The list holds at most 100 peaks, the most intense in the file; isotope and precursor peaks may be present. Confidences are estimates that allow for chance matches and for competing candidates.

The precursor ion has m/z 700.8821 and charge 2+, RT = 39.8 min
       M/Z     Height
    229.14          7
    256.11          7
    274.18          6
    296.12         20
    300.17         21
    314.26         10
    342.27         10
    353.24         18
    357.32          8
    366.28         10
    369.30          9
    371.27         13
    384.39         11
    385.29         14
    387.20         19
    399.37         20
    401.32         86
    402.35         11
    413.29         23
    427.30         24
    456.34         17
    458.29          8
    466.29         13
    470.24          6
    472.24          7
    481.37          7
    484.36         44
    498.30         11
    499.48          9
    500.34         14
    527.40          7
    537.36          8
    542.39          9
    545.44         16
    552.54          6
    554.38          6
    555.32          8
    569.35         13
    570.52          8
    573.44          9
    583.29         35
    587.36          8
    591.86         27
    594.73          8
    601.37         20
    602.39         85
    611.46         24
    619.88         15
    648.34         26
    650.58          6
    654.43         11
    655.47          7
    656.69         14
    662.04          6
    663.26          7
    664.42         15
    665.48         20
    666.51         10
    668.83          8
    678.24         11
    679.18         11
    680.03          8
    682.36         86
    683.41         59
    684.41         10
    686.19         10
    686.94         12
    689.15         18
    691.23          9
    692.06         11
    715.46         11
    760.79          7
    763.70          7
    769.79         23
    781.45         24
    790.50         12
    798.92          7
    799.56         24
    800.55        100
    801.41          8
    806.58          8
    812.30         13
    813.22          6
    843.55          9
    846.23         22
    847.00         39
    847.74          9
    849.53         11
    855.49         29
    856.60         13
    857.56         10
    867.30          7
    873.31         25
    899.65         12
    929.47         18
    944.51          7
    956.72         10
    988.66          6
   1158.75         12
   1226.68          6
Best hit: EISDGVVVGSALVR
Confidence in the match: fairly confident, 90%
Alternative assignments: none close
Modifications: none; Calculated mass: 1399.7671 Da; Explained intensity: 34%; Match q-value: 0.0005; From protein: Tryptophan synthase alpha chain (trpA, P07601); Neutral mass: 1399.750 Da; Specificity: one end was not made by the enzyme
Peak labels:
y2	274.18
y3-H2O	369.30
y3	387.20
b4-H2O	427.30
y4	458.29
b5-H2O	484.36
y5	545.44
b6-H2O	583.29
b6	601.37
y6	602.39
b7-H2O	682.36
precursor-H2O^2	692.06
b8-H2O	781.45
b8	799.56
y8	800.55
y8 13C	801.41
y9	899.65
y10	956.72
y12	1158.75
b13	1226.68

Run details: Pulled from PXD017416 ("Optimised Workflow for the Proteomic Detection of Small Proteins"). Sample from Bacillus subtilis subsp. subtilis str. 168. Sample conditions: strain: 168 trp+; material: cells (intracellular proteins); extract: Arg-C digest; method: LTQ Orbitrap Elite, CID. Precursors were fragmented using CID. MS2 resolution: low (0.5 m/z tolerance).